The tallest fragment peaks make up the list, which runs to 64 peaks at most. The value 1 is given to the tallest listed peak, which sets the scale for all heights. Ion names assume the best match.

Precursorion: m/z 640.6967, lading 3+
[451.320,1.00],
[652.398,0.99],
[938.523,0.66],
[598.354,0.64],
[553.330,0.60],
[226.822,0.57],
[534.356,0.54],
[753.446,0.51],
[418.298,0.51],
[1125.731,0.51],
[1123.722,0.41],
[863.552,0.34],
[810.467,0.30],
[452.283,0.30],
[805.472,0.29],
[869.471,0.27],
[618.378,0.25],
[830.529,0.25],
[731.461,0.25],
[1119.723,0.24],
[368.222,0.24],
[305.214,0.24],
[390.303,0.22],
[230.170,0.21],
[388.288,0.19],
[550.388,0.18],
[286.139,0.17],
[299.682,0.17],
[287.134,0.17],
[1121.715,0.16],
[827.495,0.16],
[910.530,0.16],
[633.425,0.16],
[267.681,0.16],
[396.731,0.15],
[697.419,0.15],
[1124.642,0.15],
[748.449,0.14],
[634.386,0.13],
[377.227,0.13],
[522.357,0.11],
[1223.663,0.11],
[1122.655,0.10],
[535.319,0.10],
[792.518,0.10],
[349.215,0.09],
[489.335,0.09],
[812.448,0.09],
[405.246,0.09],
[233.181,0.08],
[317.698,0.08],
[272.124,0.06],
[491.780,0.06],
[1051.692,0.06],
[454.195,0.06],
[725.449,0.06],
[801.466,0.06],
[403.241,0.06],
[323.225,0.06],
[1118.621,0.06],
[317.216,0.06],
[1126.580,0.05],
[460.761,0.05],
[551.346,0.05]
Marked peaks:
| m/z | ion |
|---|---|
| 451.320 | y1 |
| 598.354 | y2 |
| 299.682 | y2(2+) |
| 697.419 | y3 |
| 349.215 | y3(2+) |
| 812.448 | y4 |
| 869.471 | y5 |
| 491.780 | y6(2+) |
| 452.283 | b1 |
| 553.330 | b2 |
| 652.398 | b3 |
| 753.446 | b4 |
| 810.467 | b5 |
| 938.523 | b6 |
| 1223.663 | b9 |
| 534.356 | y2-CH4SO |
| 267.681 | y2-CH4SO(2+) |
| 633.425 | y3-CH4SO |
| 317.216 | y3-CH4SO(2+) |
| 748.449 | y4-CH4SO |
| 805.472 | y5-CH4SO |
| 535.319 | b2-H2O |
| 634.386 | b3-H2O |
| 725.449 | a4 |
| 910.530 | a6 |
| 272.124 | int(GDV) |
| 286.139 | int(LGD) |
| 287.134 | int(TGQ) |
| 305.214 | intact tag |
Match: (tmtpro)-FTVTGQLGDVM(ox)K(tmtpro)
Match probability: 99%
PTMs: a TMTpro tag on the N-terminus, oxidation on M11 and a TMTpro tag on K12

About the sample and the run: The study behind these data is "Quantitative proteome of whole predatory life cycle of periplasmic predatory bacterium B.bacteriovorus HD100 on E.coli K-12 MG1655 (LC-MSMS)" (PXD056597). The material is from Bdellovibrio bacteriovorus HD100. Experimental condition: strain: HD100 and K-12 MG1655; material: cell pellet; genotype: wild type; medium: Ca/HEPES buffer. Digestion: trypsin. Acquisition instrument: Orbitrap Fusion Lumos.